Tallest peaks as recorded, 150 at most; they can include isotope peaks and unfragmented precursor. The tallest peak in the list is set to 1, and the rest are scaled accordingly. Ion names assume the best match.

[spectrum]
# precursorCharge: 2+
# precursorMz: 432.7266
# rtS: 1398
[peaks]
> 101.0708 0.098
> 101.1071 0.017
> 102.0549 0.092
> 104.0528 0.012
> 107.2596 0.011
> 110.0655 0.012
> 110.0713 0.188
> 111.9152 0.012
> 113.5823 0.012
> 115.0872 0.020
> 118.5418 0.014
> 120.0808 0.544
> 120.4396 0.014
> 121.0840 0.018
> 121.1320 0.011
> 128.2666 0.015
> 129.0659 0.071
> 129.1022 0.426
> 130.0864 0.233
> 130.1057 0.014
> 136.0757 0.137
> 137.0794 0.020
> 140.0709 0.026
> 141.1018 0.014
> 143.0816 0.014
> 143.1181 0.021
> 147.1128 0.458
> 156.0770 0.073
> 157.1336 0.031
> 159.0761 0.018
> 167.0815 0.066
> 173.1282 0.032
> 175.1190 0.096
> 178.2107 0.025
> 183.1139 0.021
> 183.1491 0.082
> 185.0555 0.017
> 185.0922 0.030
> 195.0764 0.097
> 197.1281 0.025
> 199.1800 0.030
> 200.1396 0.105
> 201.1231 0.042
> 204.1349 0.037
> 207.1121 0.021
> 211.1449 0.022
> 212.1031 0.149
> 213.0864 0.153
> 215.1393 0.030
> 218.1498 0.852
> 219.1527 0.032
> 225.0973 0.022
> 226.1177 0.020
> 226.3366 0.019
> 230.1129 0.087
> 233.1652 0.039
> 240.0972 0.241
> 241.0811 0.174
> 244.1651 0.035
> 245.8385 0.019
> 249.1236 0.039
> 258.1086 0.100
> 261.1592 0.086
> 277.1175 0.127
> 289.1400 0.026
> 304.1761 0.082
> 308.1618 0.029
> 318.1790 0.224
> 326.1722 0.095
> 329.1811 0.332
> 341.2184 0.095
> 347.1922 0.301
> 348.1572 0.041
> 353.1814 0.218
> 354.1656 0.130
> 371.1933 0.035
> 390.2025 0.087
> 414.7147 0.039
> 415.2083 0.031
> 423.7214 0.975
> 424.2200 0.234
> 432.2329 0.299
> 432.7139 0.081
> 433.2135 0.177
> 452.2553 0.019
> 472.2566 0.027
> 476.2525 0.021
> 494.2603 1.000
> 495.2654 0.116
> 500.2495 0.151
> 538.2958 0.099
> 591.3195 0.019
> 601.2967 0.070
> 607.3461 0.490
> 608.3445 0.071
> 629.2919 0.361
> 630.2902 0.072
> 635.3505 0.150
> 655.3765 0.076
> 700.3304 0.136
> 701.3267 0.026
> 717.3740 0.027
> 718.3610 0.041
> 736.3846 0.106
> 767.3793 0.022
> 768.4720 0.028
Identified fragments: y1 +K = 147.11; y2 +A = 218.15; y3 +E = 347.19; y4 +F = 494.26; y5 +I = 607.35; y5++ = 304.18; y6 +E = 736.38; b2 +QE = 258.11; b3 +I = 371.19; y1-H2O = 129.10; y1-NH3 = 130.09; y2-H2O = 200.14; y2-NH3 = 201.12; y3-H2O = 329.18; y4-H2O = 476.25; b2-H2O = 240.10; b2-NH3 = 241.08; b3-H2O = 353.18; b3-NH3 = 354.17; b4-H2O = 500.25; b5-H2O = 629.29; b6-H2O = 700.33; a1 = 101.07; a2 = 230.11; p-H2O++ = 423.72; int. IF-CO = 233.17; int. FE-CO = 249.12; int. IF = 261.16; int. FE = 277.12; int. FEA = 348.16; int. EIF = 390.20; immonium K = 101.11; immonium E = 102.05; immonium F = 120.08; immonium F iso1 = 121.08; y1-H2O iso1 = 130.11; y2 iso1 = 219.15; p-H2O++ iso1 = 424.22; y4 iso1 = 495.27; y5 iso1 = 608.34; b5-H2O iso1 = 630.29; b6-H2O iso1 = 701.33
Hits:
- QEIFEAK, 0.99
Modifications: none
Elemental formula: C39H61N9O13
Theoretical neutral mass: 863.4389 Da
Matched intensity: 72%
Backbone bonds with an ion: 6 of 6
Neutral mass: 863.439 Da
Specificity: one end was not made by the enzyme
Residues the ladder does not order: none

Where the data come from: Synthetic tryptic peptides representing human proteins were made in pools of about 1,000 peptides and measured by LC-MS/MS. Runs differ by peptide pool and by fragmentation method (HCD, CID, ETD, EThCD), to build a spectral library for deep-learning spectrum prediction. Conditions of this sample: run type: standard; material: synthetic tryptic peptide pool. Tandem mass spectra were obtained on Orbitrap Fusion ETD by means of HCD fragmentation. The sample consists of synthetic peptides.